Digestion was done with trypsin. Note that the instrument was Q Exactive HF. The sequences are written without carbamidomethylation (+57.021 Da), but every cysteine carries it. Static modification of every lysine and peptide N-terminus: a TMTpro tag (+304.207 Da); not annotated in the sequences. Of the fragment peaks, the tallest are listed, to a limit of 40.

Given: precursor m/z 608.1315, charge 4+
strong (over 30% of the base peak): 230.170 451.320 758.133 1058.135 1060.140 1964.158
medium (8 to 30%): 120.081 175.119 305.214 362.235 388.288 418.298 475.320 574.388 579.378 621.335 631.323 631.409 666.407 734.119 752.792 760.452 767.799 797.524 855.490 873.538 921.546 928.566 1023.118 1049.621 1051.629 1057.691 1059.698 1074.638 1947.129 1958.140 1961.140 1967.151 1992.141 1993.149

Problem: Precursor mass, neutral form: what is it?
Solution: 2428.497 Da, the result of (m/z minus 1.00728) times 4.

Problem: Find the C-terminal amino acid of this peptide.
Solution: That is lysine (K).

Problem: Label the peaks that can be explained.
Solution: y1 at 451.32, whole tag at 305.21, b2 at 475.32, b5 at 760.45, immonium F at 120.08, b3 at 574.39, b1 at 362.24, y2 at 579.38, b4 at 631.41, y10++ at 928.57, b6 at 873.54, y4 at 855.49

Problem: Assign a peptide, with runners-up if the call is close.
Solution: GLVGEIIKRFEQK
How sure: 99%
Next best: n/a

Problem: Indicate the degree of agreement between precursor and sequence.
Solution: Calculated m/z 608.1320 implies an error of -0.8 ppm.

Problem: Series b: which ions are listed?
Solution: b1, b2, b3, b4, b5 and b6.

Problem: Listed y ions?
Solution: y1, y2, y4 and y10.

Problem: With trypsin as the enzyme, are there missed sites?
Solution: n = 2; after K8 and R9.